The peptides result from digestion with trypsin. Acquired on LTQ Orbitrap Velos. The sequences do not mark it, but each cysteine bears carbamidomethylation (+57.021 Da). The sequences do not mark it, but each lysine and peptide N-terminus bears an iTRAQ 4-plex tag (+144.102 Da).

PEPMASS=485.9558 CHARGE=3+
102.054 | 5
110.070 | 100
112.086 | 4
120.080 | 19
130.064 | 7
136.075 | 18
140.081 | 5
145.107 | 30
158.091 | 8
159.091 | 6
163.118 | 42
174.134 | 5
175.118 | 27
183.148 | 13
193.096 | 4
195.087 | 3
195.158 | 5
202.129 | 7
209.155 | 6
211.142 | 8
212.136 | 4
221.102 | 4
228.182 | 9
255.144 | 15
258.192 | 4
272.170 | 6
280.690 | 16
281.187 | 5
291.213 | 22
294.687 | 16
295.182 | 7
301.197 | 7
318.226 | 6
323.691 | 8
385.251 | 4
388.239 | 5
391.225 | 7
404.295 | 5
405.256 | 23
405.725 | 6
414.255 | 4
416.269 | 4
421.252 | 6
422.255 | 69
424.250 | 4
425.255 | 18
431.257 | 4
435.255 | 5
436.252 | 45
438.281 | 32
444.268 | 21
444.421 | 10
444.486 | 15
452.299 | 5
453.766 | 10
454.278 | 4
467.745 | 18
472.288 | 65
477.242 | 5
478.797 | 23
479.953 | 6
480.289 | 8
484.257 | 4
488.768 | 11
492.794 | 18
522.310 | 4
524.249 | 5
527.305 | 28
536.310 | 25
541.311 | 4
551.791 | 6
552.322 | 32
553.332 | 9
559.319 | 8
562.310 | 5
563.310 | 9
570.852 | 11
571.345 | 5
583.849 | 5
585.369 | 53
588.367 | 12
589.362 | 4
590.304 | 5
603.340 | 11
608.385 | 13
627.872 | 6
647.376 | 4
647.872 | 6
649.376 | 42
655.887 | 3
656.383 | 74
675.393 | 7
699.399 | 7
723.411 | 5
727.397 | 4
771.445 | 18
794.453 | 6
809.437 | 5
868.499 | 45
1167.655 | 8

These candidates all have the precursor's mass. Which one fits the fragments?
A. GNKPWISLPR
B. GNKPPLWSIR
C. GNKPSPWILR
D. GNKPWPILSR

A, GNKPWISLPR.

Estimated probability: 90%
Peak labels: y4+ = 472.29, y5+ = 585.37, b5++ = 436.25, y7+ = 868.50, cleaved tag = 145.11, b7-H2O++ = 527.31, y1+ = 175.12, b7++ = 536.31, y6+ = 771.45, b6++ = 492.79, b3++ = 294.69, y2-NH3+ = 255.14, b3+ = 588.37, y8++ = 570.85, y1-NH3+ = 158.09, parent-H2O+++ 13C = 480.29, b1+ = 202.13, y2+ = 272.17, y9++ = 627.87, parent-H2O+++ = 479.95, imm. W = 159.09, b3-NH3+ = 571.35, b8-H2O++ = 583.85, a1+ = 174.13, y3+ = 385.25, imm. R-NH3 = 112.09, y4-H2O+ = 454.28